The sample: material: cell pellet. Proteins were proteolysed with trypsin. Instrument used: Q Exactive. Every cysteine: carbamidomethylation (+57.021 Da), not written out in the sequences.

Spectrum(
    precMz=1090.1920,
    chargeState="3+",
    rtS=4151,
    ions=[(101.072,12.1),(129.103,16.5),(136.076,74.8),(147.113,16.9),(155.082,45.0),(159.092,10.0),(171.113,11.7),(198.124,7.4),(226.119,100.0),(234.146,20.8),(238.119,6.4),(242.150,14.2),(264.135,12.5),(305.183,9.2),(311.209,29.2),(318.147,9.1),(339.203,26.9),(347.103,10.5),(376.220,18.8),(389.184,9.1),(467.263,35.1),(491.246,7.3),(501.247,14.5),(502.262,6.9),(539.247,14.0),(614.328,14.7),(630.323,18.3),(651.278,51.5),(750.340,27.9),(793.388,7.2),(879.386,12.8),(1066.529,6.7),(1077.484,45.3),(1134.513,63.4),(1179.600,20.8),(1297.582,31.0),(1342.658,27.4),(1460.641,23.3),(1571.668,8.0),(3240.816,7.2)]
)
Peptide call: DKWAITTSYLYPGAIQYYGPTEVCDAASK
Confidence: very high
Matched intensity: 90%
Backbone bonds with an ion: 17 of 28
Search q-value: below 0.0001
Protein match: Pyrophosphate--fructose 6-phosphate 1-phosphotransferase (pfp, A0A0B7GS32)
Precursor neutral mass: 3267.554 Da
Marked peaks: 226.119 = b2-H2O | 136.076 = imm Y | 1134.513 = y11 | 651.278 = y6 | 1077.484 = y10 | 155.082 = int PG | 467.263 = int PGAIQ | 1297.582 = y12 | 750.340 = y7 | 1342.658 = b11 | 339.203 = int PGAI | 1460.641 = y13 | 1179.600 = b10 | 234.146 = y2 | 376.220 = y4 | 630.323 = int PGAIQY | 147.113 = y1 | 129.103 = y1-H2O | 614.328 = b5 | 501.247 = b4 | 242.150 = int IQ | 539.247 = y10 2+ | 879.386 = y8 | 101.072 = imm Q | 347.103 = int CDA | 159.092 = imm W | 305.183 = y3 | 318.147 = int YPG | 389.184 = int YPGA | 1571.668 = y14-NH3 | 491.246 = y5 | 1066.529 = b9